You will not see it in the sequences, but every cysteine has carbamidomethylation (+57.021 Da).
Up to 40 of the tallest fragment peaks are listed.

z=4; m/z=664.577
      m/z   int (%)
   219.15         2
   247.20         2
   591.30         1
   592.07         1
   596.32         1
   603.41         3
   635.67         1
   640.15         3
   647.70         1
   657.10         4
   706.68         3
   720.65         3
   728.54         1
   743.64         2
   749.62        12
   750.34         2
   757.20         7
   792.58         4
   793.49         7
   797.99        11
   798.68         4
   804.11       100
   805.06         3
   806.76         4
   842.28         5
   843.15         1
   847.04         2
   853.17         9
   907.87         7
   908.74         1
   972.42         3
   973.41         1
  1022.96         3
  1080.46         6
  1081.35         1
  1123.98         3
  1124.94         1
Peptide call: VFYSDTEMAVTVMEDLSHLKIAR
Conf.: 99%
Calculated monoisotopic mass: 2654.3084 Da | Cleavages seen: 7 of 22 | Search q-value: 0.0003 | Protein match: Methylthioribose kinase (mtnK, O31663) | Protein positions: 102-124 | Measured neutral mass: 2654.279 Da | Order taken from the database: S4-A9, M13-R23
Peak labels:
219.15	a(2)+
247.20	b(2)+
657.10	y(11)++
706.68	y(12)++
749.62	y(20)+++
757.20	y(13)++
793.49	b(14)-H2O++
804.11	y(21)+++ or b(21)+++
806.76	y(14)++
853.17	y(22)+++

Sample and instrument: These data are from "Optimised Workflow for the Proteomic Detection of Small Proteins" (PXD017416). Sampled organism(s): Bacillus subtilis subsp. subtilis str. 168. Experimental condition: strain: 168 trp+; material: cells (intracellular proteins); extract: Arg-C digest; method: LTQ Orbitrap Elite, CID. The experiment used CID for fragmentation. Expect fragment mass errors of up to 0.5 m/z.